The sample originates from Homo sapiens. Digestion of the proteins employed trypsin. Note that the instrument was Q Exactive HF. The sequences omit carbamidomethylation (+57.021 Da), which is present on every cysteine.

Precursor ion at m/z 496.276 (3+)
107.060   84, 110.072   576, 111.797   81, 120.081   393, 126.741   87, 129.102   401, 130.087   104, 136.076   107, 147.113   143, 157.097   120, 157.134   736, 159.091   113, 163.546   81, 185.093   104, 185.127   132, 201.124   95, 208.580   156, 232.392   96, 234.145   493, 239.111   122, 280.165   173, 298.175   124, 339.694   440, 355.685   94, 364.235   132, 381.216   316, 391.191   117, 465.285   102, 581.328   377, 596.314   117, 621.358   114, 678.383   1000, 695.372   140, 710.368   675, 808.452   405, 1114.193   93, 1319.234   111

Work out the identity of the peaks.
147.11 y1 +K, 234.15 y2 +S, 381.22 y3 +F, 581.33 y5 +SL, 678.38 y6 +P, 339.69 y6++, 364.24 b3 +LLH, 465.29 b4 +T, 596.31 b5 +M, 710.37 b6 +N, 355.69 b6++, 129.10 y1-H2O, 130.09 y1-NH3, 157.10 internal-PS-CO, 185.09 internal-PS, 201.12 internal-SL, 280.17 internal-PSL-H2O, 298.18 internal-PSL, 110.07 imm(H), 120.08 imm(F)

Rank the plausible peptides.
LLHTMNVPSLFSK (0.99)